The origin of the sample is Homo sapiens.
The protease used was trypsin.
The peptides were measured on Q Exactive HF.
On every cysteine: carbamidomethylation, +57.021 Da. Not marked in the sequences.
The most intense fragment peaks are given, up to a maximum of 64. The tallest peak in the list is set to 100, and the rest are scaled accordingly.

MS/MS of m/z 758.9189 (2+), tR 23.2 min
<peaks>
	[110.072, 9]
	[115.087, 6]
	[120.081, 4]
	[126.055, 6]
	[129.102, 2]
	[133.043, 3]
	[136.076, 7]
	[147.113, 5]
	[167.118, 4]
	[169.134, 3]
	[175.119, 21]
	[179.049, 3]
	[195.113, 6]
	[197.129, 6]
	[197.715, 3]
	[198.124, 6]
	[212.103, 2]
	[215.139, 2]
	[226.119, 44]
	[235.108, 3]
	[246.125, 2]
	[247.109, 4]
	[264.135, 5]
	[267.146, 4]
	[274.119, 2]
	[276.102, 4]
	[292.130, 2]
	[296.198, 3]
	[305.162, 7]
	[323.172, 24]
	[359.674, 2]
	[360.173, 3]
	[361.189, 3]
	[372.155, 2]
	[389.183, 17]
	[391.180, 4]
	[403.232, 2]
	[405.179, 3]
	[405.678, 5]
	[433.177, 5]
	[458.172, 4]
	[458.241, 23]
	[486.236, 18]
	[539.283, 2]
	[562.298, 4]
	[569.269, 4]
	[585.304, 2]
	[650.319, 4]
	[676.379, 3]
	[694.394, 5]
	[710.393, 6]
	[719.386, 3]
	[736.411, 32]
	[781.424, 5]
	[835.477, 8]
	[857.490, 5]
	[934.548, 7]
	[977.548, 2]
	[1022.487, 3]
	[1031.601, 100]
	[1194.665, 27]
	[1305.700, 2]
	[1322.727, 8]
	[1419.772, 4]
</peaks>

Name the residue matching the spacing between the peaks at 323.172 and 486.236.
Observed 163.064, residue mass 163.063, matched to tyrosine (Y).

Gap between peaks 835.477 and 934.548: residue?
The separation is 99.071, consistent with valine (V) at residue mass 99.068.

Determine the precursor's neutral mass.
(m/z − 1.00728) × 2 = 1515.823 Da.

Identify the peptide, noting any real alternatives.
PPQYPVVPVHLDR - secure, 99%

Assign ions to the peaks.
175.119: y1, 403.232: y3, 736.411: y6, 835.477: y7, 934.548: y8, 1031.601: y9, 1194.665: y10, 1322.727: y11, 1419.772: y12, 710.393: y12(2+), 195.113: b2, 323.172: b3, 486.236: b4, 781.424: b7, 977.548: b9, 719.386: y6-17, 1305.700: y11-17, 305.162: b3-18, 167.118: a2, 458.241: a4, 169.134: internal PV-28, 197.129: internal PV, 198.124: internal PQ-28, 226.119: internal PQ, 264.135: internal QY-28, 292.130: internal QY, 296.198: internal PVV, 389.183: internal PQY, 562.298: internal PVHLD, 585.304: internal PQYPV, 110.072: H immonium, 136.076: Y immonium

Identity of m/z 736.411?
The peak at m/z 736.411 is the ion y6, which here means the last 6 residues (PVHLDR), charge 1+.